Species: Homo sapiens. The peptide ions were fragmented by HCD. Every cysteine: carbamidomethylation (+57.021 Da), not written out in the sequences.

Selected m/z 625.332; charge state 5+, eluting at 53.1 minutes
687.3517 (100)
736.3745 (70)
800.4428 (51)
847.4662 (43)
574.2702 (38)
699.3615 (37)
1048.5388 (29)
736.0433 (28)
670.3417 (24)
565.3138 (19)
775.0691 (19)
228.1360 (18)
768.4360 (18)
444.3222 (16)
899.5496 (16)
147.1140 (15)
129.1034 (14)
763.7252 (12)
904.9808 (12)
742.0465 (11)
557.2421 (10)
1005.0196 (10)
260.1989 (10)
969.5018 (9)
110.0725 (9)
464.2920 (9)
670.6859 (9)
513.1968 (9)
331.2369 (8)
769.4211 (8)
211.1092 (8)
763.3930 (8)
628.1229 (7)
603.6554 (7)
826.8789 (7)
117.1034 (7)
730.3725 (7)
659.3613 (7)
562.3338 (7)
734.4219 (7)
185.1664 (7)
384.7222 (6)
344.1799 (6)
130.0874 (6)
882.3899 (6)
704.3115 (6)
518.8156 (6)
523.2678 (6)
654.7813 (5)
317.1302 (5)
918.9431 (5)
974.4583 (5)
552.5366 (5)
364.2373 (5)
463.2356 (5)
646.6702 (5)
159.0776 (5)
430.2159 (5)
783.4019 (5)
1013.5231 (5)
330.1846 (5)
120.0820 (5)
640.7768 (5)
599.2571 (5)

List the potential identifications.
KEMGQLIVQSAEDPEKSESHVIQDIALK
Conf.: 99%

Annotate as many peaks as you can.
110.07 (immonium H) | 129.10 (y1-H2O+) | 130.09 (y1-NH3+) | 147.11 (y1+) | 159.08 (internal SA) | 228.14 (internal VQ) | 260.20 (y2+) | 317.13 (internal MGQ) | 331.24 (y3+) | 344.18 (b6++) | 430.22 (internal MGQL) | 444.32 (y4+) | 518.82 (y9++) | 557.24 (b5-NH3+) | 562.33 (y10++) | 565.31 (y15+++) | 574.27 (b5+) | 603.66 (y16+++) | 646.67 (y17+++) | 659.36 (a6+) | 687.35 (b6+) | 699.36 (y19+++) | 734.42 (y13++) | 742.05 (y20+++) | 775.07 (y21+++) | 800.44 (b7+) | 847.47 (y15++) | 904.98 (y16++) | 969.50 (y17++) | 1005.02 (y18++) | 1048.54 (y19++)

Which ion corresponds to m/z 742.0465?
The m/z 742.0465 peak is y20+++, meaning the last 20 residues (QSAEDPEKSESHVIQDIALK), charge 3+.

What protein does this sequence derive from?
DENN domain-containing protein 10 (DENND10, Q8TCE6), residues 277 to 304.

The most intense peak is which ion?
The identity of the m/z 687.3517 peak is b6+: the first 6 residues (KEMGQL), charge 1+.

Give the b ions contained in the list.
b5, b6 and b7.